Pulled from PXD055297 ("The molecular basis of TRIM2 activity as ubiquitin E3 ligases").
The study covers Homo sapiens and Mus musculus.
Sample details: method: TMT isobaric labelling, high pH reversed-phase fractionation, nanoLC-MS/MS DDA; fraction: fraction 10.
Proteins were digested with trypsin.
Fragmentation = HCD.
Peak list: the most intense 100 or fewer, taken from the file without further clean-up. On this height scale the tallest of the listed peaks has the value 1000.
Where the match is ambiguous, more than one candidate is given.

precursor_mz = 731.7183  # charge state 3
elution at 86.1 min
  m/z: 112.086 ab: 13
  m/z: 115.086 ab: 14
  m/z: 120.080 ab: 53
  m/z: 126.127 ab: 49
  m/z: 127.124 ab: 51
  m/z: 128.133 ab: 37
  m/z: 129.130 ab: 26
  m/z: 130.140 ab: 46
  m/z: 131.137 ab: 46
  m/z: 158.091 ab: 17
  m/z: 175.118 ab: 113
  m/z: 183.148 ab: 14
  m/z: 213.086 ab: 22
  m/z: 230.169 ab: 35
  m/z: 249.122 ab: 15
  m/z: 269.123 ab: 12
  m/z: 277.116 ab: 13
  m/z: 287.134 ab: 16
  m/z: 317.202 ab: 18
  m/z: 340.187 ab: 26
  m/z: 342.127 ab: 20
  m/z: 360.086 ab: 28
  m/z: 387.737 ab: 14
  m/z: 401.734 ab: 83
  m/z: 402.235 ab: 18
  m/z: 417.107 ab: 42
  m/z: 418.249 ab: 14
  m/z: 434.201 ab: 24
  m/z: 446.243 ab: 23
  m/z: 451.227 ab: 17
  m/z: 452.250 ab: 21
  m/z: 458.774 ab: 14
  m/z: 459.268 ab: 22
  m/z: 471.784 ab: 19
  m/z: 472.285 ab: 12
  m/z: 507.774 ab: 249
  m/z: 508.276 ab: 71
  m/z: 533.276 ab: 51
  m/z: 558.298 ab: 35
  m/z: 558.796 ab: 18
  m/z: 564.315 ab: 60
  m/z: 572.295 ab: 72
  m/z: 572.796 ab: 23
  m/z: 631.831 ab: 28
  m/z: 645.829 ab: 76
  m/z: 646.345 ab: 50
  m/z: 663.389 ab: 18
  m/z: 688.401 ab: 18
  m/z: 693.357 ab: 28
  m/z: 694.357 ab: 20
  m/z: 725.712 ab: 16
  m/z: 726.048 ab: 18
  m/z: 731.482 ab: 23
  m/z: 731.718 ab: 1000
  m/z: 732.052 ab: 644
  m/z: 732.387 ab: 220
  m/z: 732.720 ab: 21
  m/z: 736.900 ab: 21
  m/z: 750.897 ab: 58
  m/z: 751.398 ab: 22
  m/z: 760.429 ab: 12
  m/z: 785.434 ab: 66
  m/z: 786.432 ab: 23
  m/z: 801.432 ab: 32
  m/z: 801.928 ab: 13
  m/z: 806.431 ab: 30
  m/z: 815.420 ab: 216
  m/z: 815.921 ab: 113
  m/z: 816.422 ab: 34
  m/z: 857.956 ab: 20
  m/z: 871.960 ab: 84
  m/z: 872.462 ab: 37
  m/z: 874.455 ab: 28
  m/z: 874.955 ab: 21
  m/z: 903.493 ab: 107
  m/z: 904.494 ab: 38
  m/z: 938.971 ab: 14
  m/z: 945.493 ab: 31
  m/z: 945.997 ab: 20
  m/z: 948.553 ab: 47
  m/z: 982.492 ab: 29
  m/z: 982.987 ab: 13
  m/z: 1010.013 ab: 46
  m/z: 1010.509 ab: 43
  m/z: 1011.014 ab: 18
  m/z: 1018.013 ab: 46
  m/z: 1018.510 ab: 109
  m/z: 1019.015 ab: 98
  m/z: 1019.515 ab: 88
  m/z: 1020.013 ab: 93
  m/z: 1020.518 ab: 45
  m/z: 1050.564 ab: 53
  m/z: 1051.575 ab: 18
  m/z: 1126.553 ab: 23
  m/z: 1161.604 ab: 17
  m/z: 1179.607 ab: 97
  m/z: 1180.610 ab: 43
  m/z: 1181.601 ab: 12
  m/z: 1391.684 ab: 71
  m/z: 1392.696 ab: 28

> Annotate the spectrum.
y1 = 175.118, y3 = 451.227, y4 = 564.315, y5 = 693.357, y6 = 806.431, y7 = 903.493, y7^2+ = 452.250, y8 = 1050.564, y9 = 1179.607, y11 = 1391.684, y14^2+ = 874.455, y15^2+ = 938.971, b1 = 317.202, b2 = 446.243, b3 = 533.276, b5^2+ = 401.734, b7^2+ = 507.774, b8^2+ = 572.295, b9^2+ = 645.829, b11^2+ = 750.897, b12^2+ = 815.420, b13^2+ = 871.960, b14^2+ = 945.493, b15^2+ = 1010.013, y1-NH3 = 158.091, y2-NH3 = 287.134, y3-NH3 = 434.201, y9-H2O = 1161.604, b5-NH3 = 785.434, b8-NH3 = 1126.553, a2 = 418.249, precursor-H2O^3+ = 725.712, precursor^3+ = 731.718, internal PD = 213.086, internal EF-CO = 249.122, internal EF = 277.116, internal PLE = 340.187, internal PDE = 342.127, imm. R-NH3 = 112.086, imm. F = 120.080, whole tag = 230.169, reporter = 126.127, reporter = 127.124, reporter = 128.133, reporter = 129.130, reporter = 130.140, reporter = 131.137, b5^2+ iso1 = 402.235, b7^2+ iso1 = 508.276, b8^2+ iso1 = 572.796, y5 iso1 = 694.357, precursor-H2O^3+ iso1 = 726.048, precursor^3+ iso1 = 732.052, precursor^3+ iso2 = 732.387, precursor^3+ iso3 = 732.720, b11^2+ iso1 = 751.398, b5-NH3 iso1 = 786.432, b12^2+ iso1 = 815.921, b12^2+ iso2 = 816.422, b13^2+ iso1 = 872.462, y14^2+ iso1 = 874.955, y7 iso1 = 904.494, b14^2+ iso1 = 945.997, b15^2+ iso1 = 1010.509, b15^2+ iso2 = 1011.014, y8 iso1 = 1051.575, y9 iso1 = 1180.610, y11 iso1 = 1392.696

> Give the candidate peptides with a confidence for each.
{"(+229.16)-SESIRPDEFPLEIFER": 0.99}

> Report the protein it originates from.
1-phosphatidylinositol 4,5-bisphosphate phosphodiesterase beta-3 (Plcb3, P51432, Mus musculus), residues 200 to 215.

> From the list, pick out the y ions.
y1, y3, y4, y5, y6, y7, y8, y9, y11, y14 and y15.

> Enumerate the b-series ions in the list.
b1, b2, b3, b5, b7, b8, b9, b11, b12, b13, b14 and b15.